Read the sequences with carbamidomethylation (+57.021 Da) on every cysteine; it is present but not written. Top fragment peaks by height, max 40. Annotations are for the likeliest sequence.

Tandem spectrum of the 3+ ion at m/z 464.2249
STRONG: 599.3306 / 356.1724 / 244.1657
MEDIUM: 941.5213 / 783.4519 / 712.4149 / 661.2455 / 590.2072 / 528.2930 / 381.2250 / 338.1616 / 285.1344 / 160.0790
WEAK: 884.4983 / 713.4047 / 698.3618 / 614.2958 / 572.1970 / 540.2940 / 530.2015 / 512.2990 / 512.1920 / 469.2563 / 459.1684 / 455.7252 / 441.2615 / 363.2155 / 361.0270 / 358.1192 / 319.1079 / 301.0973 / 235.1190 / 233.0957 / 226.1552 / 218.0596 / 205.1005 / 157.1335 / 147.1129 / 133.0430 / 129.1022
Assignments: y1-H2O (129.1022), C(cam) immonium (133.0430), y1 (147.1129), a2 (205.1005), int. GC (218.0596), y2-H2O (226.1552), b2 (233.0957), int. HP (235.1190), y2 (244.1657), int. FH (285.1344), int. TGC-H2O (301.0973), int. TGC (319.1079), int. AFH (356.1724), y3-H2O (363.2155), y3 (381.2250), int. IAFH (469.2563), y4 (528.2930), b6-H2O (590.2072), y5 (599.3306), b7-H2O (661.2455), y6 (712.4149), y7 (783.4519), y8 (884.4983), y9 (941.5213)
Possible peptides:
* MTGCGTAIAFHPK | 99%
Modified residues: only the fixed ones | Precursor error: -0.3 ppm | Explained intensity: 76% | Bond coverage: 10 of 12 | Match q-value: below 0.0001 | Residues the ladder does not order: M1-T2, G3-C4

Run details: Sample details: organism: Cuerna striata; material: spermatostyles (pooled from several males); extract: SDS-PAGE gel slice, in-gel tryptic digest; fraction: gel slice 2. The proteins underwent trypsin digestion. MS/MS acquired on Orbitrap Fusion Lumos.